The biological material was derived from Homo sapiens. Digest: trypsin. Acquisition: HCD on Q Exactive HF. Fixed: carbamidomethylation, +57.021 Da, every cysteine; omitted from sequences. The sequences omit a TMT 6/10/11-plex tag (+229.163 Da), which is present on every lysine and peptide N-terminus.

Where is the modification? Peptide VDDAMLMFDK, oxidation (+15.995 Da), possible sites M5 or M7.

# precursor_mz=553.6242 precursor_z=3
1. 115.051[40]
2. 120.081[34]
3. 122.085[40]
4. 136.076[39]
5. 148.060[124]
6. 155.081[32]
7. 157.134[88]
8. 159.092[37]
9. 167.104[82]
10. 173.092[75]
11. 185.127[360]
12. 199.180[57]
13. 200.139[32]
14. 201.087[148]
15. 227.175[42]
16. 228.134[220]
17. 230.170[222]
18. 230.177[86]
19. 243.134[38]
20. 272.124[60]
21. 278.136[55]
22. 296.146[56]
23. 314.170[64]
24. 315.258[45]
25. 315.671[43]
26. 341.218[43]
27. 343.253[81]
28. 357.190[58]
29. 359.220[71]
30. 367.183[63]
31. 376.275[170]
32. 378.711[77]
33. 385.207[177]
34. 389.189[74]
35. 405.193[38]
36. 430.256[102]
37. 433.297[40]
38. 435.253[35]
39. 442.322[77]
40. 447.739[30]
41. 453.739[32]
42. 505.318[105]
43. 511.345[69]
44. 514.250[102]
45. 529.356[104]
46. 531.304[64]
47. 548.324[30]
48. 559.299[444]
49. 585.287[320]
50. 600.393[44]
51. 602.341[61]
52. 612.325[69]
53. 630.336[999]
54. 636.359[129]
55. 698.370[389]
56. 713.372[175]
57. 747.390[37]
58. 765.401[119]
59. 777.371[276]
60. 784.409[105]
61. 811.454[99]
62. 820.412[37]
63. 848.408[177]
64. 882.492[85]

There is a fit between y4^2 at 385.207, b5 at 777.371 and y5 at 882.492 and M5, and none between y4^2 at 385.207, b5 at 777.371 and y5 at 882.492 and M7. M5 bears the modification, and the peptide is VDDAM[+15.9949]LMFDK.

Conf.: fairly confident
Identified fragments: 376.275 [y1 +K], 385.207 [y4^2 +MFD], 882.492 [y5 +L], 559.299 [b3 +VDD], 630.336 [b4 +A], 777.371 [b5 +M[+15.9949]], 612.325 [b4-H2O], 713.372 [b5-CH4SO], 531.304 [a3], 120.081 [imm(F)], 230.170 [whole tag]